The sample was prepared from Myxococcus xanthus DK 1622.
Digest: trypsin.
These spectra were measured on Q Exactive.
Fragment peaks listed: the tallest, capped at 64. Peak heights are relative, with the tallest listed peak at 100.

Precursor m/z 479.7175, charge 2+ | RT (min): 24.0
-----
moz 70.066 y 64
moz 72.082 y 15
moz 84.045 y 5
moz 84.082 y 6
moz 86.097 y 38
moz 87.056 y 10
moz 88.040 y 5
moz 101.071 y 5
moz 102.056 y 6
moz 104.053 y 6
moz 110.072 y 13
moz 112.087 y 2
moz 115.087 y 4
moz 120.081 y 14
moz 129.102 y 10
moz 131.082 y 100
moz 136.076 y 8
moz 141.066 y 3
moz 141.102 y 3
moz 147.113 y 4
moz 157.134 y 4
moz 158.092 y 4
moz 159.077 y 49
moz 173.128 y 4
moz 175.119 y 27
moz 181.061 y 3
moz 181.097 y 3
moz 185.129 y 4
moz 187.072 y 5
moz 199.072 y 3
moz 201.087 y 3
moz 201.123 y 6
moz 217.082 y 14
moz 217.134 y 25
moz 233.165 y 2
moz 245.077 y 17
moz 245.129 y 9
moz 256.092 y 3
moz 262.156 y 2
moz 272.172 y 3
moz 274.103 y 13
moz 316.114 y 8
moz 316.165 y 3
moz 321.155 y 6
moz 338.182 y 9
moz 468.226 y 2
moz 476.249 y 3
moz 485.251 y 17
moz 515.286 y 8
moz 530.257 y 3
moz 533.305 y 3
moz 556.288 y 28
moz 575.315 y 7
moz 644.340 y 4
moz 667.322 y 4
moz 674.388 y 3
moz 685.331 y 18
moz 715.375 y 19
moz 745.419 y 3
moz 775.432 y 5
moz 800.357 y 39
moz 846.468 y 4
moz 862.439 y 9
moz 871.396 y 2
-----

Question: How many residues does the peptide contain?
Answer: It contains 8 residues.

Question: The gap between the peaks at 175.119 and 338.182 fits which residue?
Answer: Measured gap 163.063 versus residue mass 163.063: a match to tyrosine (Y).

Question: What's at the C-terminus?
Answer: Arginine, i.e. R.

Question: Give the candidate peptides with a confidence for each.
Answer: {"SADEAFYR": "99%"}

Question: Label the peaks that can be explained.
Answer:
- y1, 175.119
- y2, 338.182
- y3, 485.251
- y4, 556.288
- y5, 685.331
- y6, 800.357
- y7, 871.396
- b2, 159.077
- b3, 274.103
- y1-NH3, 158.092
- y2-NH3, 321.155
- y3-NH3, 468.226
- y5-H2O, 667.322
- b2-H2O, 141.066
- b3-H2O, 256.092
- a2, 131.082
- internal-AD, 187.072
- internal-EA, 201.087
- internal-DE-CO, 217.082
- internal-DE, 245.077
- internal-ADE, 316.114
- immonium E-H2O, 84.045
- immonium D, 88.040
- immonium E, 102.056
- immonium R-NH3, 112.087
- immonium F, 120.081
- immonium Y, 136.076

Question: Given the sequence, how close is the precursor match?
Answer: theoretical_mz=479.7169; error=+1.3 ppm.

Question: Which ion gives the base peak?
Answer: The peak at m/z 131.082 is a2: the first 2 residues (SA), charge 1+, minus CO.